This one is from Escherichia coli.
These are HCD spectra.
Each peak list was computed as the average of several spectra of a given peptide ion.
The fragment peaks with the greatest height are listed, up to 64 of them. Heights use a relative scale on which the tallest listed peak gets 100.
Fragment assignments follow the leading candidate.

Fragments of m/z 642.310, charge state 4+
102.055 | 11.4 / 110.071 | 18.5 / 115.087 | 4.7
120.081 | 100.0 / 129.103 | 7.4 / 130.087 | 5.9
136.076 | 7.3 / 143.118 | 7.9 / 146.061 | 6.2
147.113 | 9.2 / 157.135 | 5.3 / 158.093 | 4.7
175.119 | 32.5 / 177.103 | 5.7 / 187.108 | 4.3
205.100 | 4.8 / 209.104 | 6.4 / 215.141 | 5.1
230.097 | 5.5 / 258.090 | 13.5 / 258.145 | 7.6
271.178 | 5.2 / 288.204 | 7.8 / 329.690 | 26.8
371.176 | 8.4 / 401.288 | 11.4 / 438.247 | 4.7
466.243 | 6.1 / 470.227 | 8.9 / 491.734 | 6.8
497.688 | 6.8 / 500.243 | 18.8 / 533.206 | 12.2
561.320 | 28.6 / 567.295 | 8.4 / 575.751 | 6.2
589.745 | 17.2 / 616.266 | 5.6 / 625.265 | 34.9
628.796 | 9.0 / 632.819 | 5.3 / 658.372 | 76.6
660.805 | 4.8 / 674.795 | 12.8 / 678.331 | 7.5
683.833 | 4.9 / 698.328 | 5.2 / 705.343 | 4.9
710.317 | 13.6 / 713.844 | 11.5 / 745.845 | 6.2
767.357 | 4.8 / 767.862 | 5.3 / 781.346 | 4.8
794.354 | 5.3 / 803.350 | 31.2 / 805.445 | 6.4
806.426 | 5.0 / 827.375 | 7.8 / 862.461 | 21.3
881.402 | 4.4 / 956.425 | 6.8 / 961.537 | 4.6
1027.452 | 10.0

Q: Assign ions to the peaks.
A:
175.119	y1 +R
288.204	y2 +I
401.288	y3 +I
561.320	y4 +C(cam)
658.372	y5 +P
329.690	y5++
805.445	y6 +F
862.461	y7 +G
961.537	y8 +V
258.145	b3 +SGI
466.243	b5 +AH
567.295	b6 +T
698.328	b7 +M
827.375	b8 +E
497.688	b9++ +E(k)
533.206	b10++ +A
589.745	b11++ +L
625.265	b12++ +A
674.795	b13++ +V
710.317	b14++ +A
745.845	b15++ +A
803.350	b16++ +D
881.402	b18++ +VG
158.093	y1-NH3
271.178	y2-NH3
616.266	b12-H2O++
794.354	b16-H2O++
438.247	a5
177.103	int(GF-CO)
205.100	int(GF)
209.104	int(AH)
230.097	int(PC(cam)-CO)
258.090	int(PC(cam))
371.176	int(PC(cam)I)
102.055	imm E
110.071	imm H
120.081	imm F

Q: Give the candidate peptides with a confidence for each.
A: SGIAHTMEEALAVAADVGFPC(cam)IIR plus a potassium ion in place of a proton (+37.956 Da), site not determined
Confidence in the match: secure, 99%

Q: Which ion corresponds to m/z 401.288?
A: m/z 401.288: y3, the last 3 residues (IIR), charge 1+.

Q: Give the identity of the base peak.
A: The peak at m/z 120.081 belongs to imm F, i.e. the immonium ion of phenylalanine.

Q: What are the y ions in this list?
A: y1, y2, y3, y4, y5, y6, y7 and y8.

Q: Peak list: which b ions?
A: b3, b5, b6, b7, b8, b9, b10, b11, b12, b13, b14, b15, b16 and b18.